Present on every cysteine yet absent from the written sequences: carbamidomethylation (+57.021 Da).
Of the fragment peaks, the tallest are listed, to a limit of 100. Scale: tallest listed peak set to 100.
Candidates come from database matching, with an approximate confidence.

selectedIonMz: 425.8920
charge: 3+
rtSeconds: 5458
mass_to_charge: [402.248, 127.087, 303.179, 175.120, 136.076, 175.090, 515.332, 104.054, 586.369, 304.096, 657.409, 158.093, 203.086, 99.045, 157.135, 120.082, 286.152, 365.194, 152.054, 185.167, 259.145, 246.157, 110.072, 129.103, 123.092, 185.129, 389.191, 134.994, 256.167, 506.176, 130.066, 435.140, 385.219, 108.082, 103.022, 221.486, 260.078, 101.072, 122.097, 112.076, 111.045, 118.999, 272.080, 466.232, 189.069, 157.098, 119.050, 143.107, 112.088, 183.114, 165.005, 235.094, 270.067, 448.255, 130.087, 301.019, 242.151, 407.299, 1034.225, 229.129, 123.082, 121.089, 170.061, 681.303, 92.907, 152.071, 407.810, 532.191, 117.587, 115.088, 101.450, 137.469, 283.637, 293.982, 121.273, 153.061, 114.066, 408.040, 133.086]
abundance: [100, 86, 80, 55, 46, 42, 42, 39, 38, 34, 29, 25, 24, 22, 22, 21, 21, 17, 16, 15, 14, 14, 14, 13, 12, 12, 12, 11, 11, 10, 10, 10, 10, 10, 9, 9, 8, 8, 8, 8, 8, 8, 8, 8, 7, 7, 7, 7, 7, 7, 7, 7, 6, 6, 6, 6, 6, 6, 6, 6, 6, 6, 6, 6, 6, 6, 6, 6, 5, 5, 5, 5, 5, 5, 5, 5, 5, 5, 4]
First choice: AMMGDIAALVGAR
Probability: 99%
PTMs: none | Precursor mass error: +5.2 ppm | Cleavages seen: 9 of 12 | Protein match: Chaperonin GroEL (groEL, Q1PZK4) | Order not fixed by the main ion series: A1-M2, M3-D5
Fragment assignments:
175.120	y1
246.157	y2
303.179	y3
402.248	y4
515.332	y5
586.369	y6
657.409	y7
203.086	b2
506.176	b5
158.093	y1-NH3
229.129	y2-NH3
286.152	y3-NH3
385.219	y4-NH3
175.090	a2
129.103	internal VG-CO
157.098	internal VG
157.135	internal IA-CO
185.129	internal IA
189.069	internal MG
256.167	internal IAA
304.096	internal MGD
435.140	internal MMGD
104.054	imm. M
112.088	imm. R-NH3

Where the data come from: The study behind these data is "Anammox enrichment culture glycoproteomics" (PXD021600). Species listed for the study: Candidatus Kuenenia stuttgartensis and Candidatus Brocadia sapporoensis. Sample conditions: material: enrichment culture biomass. Proteins were proteolysed with trypsin. Fragmentation was carried out by HCD, with Q Exactive as the instrument.